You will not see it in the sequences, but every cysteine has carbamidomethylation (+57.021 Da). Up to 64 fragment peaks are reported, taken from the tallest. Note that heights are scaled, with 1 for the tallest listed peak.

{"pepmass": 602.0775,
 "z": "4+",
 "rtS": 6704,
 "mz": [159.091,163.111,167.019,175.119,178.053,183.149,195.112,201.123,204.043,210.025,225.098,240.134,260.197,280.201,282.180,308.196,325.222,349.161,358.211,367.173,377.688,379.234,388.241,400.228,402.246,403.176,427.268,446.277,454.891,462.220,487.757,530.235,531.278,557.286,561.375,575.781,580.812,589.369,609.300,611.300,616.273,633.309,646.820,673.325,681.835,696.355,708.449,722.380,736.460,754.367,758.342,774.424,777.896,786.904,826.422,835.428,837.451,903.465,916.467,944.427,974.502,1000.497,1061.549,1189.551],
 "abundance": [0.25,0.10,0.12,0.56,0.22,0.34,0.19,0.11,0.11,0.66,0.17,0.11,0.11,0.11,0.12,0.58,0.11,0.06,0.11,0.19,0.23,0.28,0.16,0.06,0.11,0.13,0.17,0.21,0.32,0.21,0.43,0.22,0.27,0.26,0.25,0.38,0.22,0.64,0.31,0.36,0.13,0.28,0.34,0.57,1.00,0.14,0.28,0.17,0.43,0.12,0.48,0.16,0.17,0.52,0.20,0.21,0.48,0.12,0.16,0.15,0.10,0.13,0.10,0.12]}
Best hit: PLAPPLFPPLPPLWDHNDGRR
ID confidence: 99%
Elemental formula: C114H169N31O27
Calculated mass: 2404.2804 Da
Cleavages seen: 10 of 20
Protein: Vitronectin (LOC106581031, A0A1S3NSE7)
Location: 447-467
Taxon: Salmo salar
Order not fixed by the main ion series: P1-A3, P5-L6, P9-L10, P12-D15, H16-D18, G19-R20
Interpreted peaks: [(159.091, "imm. W"), (175.119, "y1"), (183.149, "a2"), (195.112, "internal PP"), (282.180, "b3"), (308.196, "internal PPL"), (358.211, "internal PLF"), (377.688, "y6 2+"), (379.234, "b4"), (388.241, "y3"), (454.891, "y11 3+"), (557.286, "y14 3+"), (561.375, "a6"), (575.781, "y9-H2O 2+"), (589.369, "b6"), (609.300, "internal PPLWD"), (633.309, "y10 2+"), (673.325, "y11-NH3 2+"), (681.835, "y11 2+"), (754.367, "y6"), (777.896, "y13-H2O 2+"), (786.904, "y13 2+"), (826.422, "y14-H2O 2+"), (835.428, "y14 2+")]

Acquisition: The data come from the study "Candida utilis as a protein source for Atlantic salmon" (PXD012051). Sample species: Salmo salar. Conditions of this sample: material: blood plasma. The digest was prepared with trypsin. Spectra from Q Exactive.